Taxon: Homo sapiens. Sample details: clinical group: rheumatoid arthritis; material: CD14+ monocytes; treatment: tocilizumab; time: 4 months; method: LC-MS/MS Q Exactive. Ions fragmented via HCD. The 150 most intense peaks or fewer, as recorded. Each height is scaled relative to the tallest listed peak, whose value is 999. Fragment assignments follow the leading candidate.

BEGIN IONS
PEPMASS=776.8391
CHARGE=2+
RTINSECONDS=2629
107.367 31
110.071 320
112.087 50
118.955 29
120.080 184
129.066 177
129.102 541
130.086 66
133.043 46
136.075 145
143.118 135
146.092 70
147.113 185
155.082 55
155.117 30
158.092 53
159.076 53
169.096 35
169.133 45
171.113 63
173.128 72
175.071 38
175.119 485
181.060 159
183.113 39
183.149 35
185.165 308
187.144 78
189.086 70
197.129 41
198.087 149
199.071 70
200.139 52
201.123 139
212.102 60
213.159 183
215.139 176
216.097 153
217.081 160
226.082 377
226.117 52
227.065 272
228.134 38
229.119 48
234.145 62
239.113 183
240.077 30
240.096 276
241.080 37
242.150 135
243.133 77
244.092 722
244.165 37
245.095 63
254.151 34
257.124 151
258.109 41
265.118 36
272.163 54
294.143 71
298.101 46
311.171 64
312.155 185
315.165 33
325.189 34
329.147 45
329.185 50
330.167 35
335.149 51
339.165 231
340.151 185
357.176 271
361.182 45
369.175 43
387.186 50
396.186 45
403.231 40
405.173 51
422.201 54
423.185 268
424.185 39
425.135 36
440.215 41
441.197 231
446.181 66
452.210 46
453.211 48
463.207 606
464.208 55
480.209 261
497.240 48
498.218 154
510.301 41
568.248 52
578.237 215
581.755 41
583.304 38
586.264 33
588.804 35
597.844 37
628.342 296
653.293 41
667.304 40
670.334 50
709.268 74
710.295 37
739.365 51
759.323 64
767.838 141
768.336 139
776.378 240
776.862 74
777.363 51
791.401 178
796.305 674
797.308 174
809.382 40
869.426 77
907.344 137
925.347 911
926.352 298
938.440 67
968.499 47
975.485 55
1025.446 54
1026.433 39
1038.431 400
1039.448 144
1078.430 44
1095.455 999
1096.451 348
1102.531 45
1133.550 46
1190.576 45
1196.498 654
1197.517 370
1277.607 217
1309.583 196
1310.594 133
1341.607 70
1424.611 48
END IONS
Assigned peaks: y1 at 175.119; y2 at 335.149; y3 at 463.207; y4 at 578.237; y5 at 709.268; y6 at 796.305; y7 at 925.347; y8 at 1038.431; y9 at 1095.455; y10 at 1196.498; y11 at 1309.583; y12 at 1424.611; b2 at 244.092; b3 at 357.176; y1-NH3 at 158.092; y3-NH3 at 446.181; y7-H2O at 907.344; y9-NH3 at 1078.430; b2-H2O at 226.082; b2-NH3 at 227.065; b3-H2O at 339.165; b3-NH3 at 340.151; b4-H2O at 440.215; b4-NH3 at 441.197; b5-NH3 at 498.218; b7-H2O at 739.365; a2 at 216.097; a3 at 329.185; parent-H2O 2+ at 767.838; GI-CO internal at 143.118; TG internal at 159.076; GI internal at 171.113; LT-CO internal at 187.144; ES-CO internal at 189.086; LT-H2O internal at 197.129; ES-H2O internal at 199.071; DL-CO internal at 201.123; LT internal at 215.139; ES internal at 217.081; DL internal at 229.119; IE internal at 243.133; DLT-H2O internal at 312.155; DLT internal at 330.167; DLTG internal at 387.186; imm R-NH3 at 112.087; imm C(cam) at 133.043; b2 13C at 245.095; y3 13C at 464.208; parent-H2O 2+ 13C at 768.336; y6 13C at 797.308; y7 13C at 926.352; y9 13C at 1096.451; y11 13C at 1310.594
Putative peptide: QDLTGIESMDQC(cam)R
Est. probability: 0.99
PTMs: carbamidomethylation on C12
Calculated mass: 1551.6657 Da
Explained intensity: 58%
Cleavages seen: 12 of 12
Source protein: FAS-associated factor 2 (FAF2, Q96CS3)
Taxon: Homo sapiens